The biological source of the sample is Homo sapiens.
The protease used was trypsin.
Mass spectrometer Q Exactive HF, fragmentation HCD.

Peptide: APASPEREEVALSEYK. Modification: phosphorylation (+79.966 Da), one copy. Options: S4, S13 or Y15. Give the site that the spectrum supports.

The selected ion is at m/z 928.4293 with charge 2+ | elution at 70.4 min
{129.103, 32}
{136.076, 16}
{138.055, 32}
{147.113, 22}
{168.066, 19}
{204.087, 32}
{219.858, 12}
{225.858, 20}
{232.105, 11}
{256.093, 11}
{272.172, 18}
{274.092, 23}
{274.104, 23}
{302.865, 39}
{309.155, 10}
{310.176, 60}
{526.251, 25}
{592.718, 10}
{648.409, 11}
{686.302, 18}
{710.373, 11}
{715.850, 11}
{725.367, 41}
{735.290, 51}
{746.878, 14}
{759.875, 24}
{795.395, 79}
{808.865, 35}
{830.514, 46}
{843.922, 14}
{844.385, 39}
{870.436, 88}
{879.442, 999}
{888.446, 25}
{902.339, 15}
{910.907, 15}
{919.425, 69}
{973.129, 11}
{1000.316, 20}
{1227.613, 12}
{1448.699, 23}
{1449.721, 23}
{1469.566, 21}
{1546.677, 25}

The signal assigned to y4 at 526.251, y12^2 at 725.367 and y12 at 1449.721 is compatible with S4 and not with S13. Supporting ion data: y2 at 310.176, y12^2 at 725.367 and b14 at 1546.677. Fit: S4, not Y15. So it is S4: APAS[Phospho]PEREEVALSEYK.

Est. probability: 0.99
Assignments: 129.103 [y1-H2O] | 136.076 [immonium Y] | 147.113 [y1] | 309.155 [b4-H3PO4] | 310.176 [y2] | 526.251 [y4] | 710.373 [y6] | 725.367 [y12^2] | 759.875 [y13-H3PO4^2] | 795.395 [y14-H3PO4^2] | 808.865 [y13^2] | 843.922 [y15-H3PO4^2] | 844.385 [y14^2] | 879.442 [prec-H3PO4^2] | 919.425 [prec-H2O^2] | 1448.699 [b14-H3PO4] | 1449.721 [y12] | 1546.677 [b14]